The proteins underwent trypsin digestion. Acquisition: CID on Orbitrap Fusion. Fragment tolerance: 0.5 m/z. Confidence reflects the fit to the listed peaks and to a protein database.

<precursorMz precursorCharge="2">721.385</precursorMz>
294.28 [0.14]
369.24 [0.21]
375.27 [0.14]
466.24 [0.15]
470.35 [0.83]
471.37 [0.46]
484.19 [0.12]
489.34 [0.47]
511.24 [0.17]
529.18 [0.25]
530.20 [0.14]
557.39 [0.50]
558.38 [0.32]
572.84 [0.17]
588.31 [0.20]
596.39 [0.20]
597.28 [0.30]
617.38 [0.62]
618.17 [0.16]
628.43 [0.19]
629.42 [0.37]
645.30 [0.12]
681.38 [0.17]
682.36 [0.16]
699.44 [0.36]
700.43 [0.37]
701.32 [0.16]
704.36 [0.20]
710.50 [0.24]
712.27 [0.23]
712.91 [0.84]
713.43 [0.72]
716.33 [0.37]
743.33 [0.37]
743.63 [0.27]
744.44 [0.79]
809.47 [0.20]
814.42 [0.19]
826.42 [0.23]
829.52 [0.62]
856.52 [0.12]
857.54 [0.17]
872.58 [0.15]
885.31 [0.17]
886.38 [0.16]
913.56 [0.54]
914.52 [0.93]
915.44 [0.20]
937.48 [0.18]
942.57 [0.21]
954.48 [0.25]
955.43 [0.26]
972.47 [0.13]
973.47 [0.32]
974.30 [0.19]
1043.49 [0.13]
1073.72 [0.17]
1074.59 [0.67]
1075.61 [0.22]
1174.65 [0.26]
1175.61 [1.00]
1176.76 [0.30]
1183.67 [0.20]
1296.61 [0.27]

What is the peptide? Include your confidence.
1. GPITC(cam)GIDASPILK (prob. 99%)

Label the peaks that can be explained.
y4 = 470.35, y5 = 557.39, y6 = 628.43, y7 = 743.33, y8 = 856.52, y9 = 913.56, y10 = 1073.72, y11 = 1174.65, b4 = 369.24, b5 = 529.18, b7 = 699.44, b8 = 814.42, b9 = 885.31, b10 = 972.47, b5-H2O = 511.24, b7-H2O = 681.38, b10-H2O = 954.48, parent-H2O++ = 712.27